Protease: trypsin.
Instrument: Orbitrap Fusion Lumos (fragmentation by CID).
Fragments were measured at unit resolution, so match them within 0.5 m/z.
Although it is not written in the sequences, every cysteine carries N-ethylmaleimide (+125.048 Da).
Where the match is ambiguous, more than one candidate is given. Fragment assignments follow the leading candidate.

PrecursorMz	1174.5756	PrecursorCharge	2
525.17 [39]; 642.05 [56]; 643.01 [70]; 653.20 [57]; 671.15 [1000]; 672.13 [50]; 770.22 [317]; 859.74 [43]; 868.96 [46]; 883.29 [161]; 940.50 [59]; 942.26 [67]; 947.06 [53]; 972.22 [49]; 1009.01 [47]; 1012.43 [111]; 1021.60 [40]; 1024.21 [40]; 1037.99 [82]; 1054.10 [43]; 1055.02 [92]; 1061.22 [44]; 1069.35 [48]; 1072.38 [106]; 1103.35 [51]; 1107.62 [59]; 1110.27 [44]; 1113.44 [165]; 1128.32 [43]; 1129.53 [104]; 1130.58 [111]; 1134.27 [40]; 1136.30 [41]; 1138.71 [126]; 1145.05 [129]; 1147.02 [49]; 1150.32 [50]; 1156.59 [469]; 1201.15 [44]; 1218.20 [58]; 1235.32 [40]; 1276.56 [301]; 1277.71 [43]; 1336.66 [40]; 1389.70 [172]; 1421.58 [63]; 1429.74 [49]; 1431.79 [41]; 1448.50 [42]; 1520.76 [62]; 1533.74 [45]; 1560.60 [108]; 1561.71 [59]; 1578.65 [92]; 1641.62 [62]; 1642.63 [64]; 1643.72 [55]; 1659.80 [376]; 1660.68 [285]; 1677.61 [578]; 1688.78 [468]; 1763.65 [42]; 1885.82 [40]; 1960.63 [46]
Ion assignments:
671.15  y(6)
770.22  y(7)
883.29  y(8)
1012.43  y(9)
1113.44  y(10)
1276.56  y(11)
1389.70  y(12)
1520.76  y(13)
1688.78  y(15)
1072.38  b(11)
1235.32  b(12)
1578.65  b(15)
1677.61  b(16)
1960.63  b(19)
653.20  y(6)-H2O
1885.82  y(17)-H2O
642.05  b(7)-H2O
643.01  b(7)-NH3
942.26  b(10)-NH3
1448.50  b(14)-NH3
1560.60  b(15)-H2O
672.13  y(6) isotope
1277.71  y(11) isotope
1561.71  b(15)-H2O isotope
Proposed sequence: GNTGDNTPAMLYTEIVPGEQIK (90%)
Mods: none
Formula: C101H162N26O36S
Mass error: +0.0 ppm
Share of listed intensity explained: 56%
Backbone bonds with an ion: 10 of 21
Neutral mass: 2347.137 Da
Order taken from the database: G1-T7, P8-A9, P17-E19, Q20-K22